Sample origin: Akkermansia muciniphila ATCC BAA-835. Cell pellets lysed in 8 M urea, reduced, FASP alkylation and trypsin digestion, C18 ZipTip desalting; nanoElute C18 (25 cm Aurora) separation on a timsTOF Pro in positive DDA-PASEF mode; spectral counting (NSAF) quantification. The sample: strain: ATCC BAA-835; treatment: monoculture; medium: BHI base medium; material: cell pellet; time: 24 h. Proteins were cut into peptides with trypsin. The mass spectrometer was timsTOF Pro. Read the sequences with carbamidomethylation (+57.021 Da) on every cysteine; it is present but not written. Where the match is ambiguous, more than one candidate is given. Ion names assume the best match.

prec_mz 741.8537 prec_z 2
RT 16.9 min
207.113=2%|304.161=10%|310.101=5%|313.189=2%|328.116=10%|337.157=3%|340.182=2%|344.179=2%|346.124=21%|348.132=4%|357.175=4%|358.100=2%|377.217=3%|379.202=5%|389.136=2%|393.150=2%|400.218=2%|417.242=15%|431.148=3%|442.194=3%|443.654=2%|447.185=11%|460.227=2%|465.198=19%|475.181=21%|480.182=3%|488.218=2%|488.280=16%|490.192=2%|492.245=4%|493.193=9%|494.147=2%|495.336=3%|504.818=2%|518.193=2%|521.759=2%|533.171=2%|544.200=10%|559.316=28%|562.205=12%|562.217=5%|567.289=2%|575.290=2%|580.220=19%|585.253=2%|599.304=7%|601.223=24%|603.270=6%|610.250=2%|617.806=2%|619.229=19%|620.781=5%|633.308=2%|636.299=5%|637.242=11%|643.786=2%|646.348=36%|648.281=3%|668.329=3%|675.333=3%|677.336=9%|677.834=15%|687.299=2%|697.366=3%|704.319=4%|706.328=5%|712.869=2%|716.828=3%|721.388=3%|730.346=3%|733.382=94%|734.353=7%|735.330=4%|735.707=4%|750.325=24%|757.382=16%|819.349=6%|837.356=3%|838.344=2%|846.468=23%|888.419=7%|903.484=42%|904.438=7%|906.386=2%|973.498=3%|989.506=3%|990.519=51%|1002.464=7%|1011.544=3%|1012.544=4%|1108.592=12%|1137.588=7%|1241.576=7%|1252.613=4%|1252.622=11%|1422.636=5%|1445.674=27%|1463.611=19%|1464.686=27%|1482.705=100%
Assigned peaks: y2 +ER (304.161), y3 +L (417.242), y4 +A (488.280), y5 +A (559.316), y6 +S (646.348), y7 +S (733.382), y8 +L (846.468), y9 +G (903.484), y10 +S (990.519), y11 +F (1137.588), y12 +D (1252.613), y13 2+ +T (677.336), b3 +ETD (346.124), b4 +F (493.193), b5 +S (580.220), b6 +G (637.242), b7 +L (750.325), b8 +S (837.356), y3-NH3 (400.218), y10-NH3 (973.498), y12-H2O 2+ (617.806), y13-H2O 2+ (668.329), b3-H2O (328.116), b4-H2O (475.181), b5-H2O (562.217), b6-H2O (619.229), b8-H2O (819.349), b9-H2O (906.386), a4 (465.198), prec (1482.705)
Possible identities:
1. ETDFSGLSSAALER (very strong, 99%)
Mods: none
Theoretical neutral mass: 1481.6998 Da
Precursor mass error: -4.7 ppm
Share of listed intensity explained: 61%
From protein: Type I phosphodiesterase/nucleotide pyrophosphatase (Amuc_0396, B2UNC3)
Neutral mass: 1481.693 Da